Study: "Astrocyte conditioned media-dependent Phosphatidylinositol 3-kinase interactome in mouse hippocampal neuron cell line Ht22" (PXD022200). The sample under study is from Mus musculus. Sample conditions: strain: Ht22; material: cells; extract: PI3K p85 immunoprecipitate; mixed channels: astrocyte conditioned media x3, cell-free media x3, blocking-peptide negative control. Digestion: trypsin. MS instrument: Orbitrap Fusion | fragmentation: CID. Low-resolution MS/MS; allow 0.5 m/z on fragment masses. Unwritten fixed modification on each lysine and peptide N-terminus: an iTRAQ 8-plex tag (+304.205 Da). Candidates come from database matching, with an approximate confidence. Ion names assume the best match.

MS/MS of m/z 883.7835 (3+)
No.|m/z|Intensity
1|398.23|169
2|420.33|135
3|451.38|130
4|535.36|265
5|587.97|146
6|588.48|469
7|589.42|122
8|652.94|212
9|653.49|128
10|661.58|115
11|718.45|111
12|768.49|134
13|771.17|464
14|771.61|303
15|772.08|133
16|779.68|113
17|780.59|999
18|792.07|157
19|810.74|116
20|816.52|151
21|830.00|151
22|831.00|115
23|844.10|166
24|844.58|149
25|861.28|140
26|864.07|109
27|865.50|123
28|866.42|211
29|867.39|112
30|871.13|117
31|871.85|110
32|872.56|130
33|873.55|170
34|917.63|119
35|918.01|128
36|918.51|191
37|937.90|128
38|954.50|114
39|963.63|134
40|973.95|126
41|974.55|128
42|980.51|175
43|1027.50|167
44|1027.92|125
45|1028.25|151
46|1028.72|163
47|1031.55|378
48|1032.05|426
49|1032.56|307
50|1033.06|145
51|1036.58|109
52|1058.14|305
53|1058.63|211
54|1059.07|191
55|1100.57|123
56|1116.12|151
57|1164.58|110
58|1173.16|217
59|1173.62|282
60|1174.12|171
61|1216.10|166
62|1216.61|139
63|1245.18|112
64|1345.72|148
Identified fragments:
y(1) 451.38
y(2) 588.48
y(4) 816.52
y(5) 963.63
y(8)++ 652.94
y(15)++ 1058.14
b(1) 420.33
b(2) 535.36
b(6) 980.51
b(9) 1345.72
b(12)++ 844.10
b(13)++ 917.63
b(14)++ 973.95
b(15)++ 1031.55
y(2) isotope 589.42
Putative peptide: DDGQLFHIDFGHFLDHK
Estimated confidence: secure, 99%
Mods: only the fixed ones
Elemental formula: C108[13C]14H177N31[15N]2O33
Monoisotopic mass: 2648.3597 Da
Error: -11.7 ppm
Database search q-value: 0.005
Protein match: Phosphatidylinositol 4,5-bisphosphate 3-kinase catalytic subunit alpha isoform (Pik3ca, P42337)
Position in protein: 925-941
Species: Mus musculus
Neutral mass: 2648.329 Da